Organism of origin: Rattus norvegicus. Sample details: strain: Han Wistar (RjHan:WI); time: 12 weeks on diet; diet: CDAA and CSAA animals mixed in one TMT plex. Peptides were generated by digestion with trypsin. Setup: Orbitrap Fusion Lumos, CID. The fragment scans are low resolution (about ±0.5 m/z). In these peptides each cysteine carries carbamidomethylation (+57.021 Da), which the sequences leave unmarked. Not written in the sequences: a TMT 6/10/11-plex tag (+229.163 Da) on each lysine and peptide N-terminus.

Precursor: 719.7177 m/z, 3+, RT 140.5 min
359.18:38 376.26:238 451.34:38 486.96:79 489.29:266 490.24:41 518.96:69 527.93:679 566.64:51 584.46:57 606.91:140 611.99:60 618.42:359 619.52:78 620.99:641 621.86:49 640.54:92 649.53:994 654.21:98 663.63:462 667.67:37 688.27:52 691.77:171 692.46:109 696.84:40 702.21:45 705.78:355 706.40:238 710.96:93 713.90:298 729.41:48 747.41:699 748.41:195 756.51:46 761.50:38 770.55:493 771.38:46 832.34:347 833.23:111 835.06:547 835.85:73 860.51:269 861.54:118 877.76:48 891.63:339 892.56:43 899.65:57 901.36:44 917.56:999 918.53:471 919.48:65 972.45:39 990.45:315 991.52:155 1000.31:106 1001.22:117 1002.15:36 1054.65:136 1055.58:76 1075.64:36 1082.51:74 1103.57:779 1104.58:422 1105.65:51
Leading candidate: EQTEDSALHGIEELK
Conf.: 0.99
Alternatives: none close
Bond coverage: 10 of 14
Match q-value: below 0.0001
Taxon: Rattus norvegicus
Neutral mass: 2156.131 Da
Order not shown by the fragments: Q2-D5, S6-A7
Annotated peaks: 359.18 [b1]; 376.26 [y1]; 489.29 [y2]; 490.24 [y2 isotope]; 527.93 [y7++]; 584.46 [y8++]; 618.42 [y3]; 619.52 [y3 isotope]; 620.99 [b9++]; 640.54 [b10-H2O++]; 649.53 [b10++]; 663.63 [y10++]; 696.84 [b11-H2O++]; 705.78 [b11++]; 713.90 [precursor-H2O+++]; 729.41 [y4-H2O]; 747.41 [y4]; 748.41 [y4 isotope]; 770.55 [b12++]; 832.34 [b5]; 833.23 [b5 isotope]; 835.06 [b13++]; 860.51 [y5]; 861.54 [y5 isotope]; 891.63 [b14++]; 901.36 [b6-H2O]; 917.56 [y6]; 918.53 [y6 isotope]; 972.45 [b7-H2O]; 990.45 [b7]; 991.52 [b7 isotope]; 1054.65 [y7]; 1055.58 [y7 isotope]; 1103.57 [b8]; 1104.58 [b8 isotope]